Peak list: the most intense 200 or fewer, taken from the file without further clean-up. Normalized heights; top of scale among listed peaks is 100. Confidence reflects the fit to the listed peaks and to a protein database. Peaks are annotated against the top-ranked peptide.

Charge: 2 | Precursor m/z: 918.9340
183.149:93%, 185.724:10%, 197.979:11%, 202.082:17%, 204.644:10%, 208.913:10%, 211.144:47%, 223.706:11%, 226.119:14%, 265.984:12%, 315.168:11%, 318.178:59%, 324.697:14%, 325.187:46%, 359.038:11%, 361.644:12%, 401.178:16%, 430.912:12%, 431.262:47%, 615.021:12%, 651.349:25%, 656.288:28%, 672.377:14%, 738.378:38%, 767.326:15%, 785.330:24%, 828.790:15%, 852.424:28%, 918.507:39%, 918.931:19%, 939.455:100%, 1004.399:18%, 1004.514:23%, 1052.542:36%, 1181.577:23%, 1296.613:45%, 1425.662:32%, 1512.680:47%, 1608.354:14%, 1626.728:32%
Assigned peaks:
318.178,y3 +GNK
431.262,y4 +L
651.349,y6 +GY
738.378,y7 +S
852.424,y8 +N
939.455,y9 +S
1052.542,y10 +I
1181.577,y11 +E
1296.613,y12 +D
1425.662,y13 +E
1512.680,y14 +S
1626.728,y15 +N
211.144,b2 +PL
325.187,b3 +N
656.288,b6 +SED
785.330,b7 +E
767.326,b7-H2O
183.149,a2
918.931,parent++
202.082,int NS
315.168,int LNS
Putative IDs: {"PLNSEDEISNSGYLGNK": "confident"}
Modified residues: none | Chemical formula: C77H121N21O31 | Precursor mass error: -0.2 ppm | Backbone bonds with an ion: 12 of 16 | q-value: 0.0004 | Protein match: DNA-directed RNA polymerase I subunit RPA135 (RPA135, P22138) | Position in protein: 78-94 | Taxon: Saccharomyces cerevisiae | Order taken from the database: P1-L2, G12-Y13, G15-K17

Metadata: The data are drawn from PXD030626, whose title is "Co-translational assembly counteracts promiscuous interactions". The specimen is from Saccharomyces cerevisiae. Experimental condition: material: affinity pull-down eluate. Cleaved with trypsin. Measured on Orbitrap Fusion Lumos. Note that fragments of known charge are reported as if singly charged.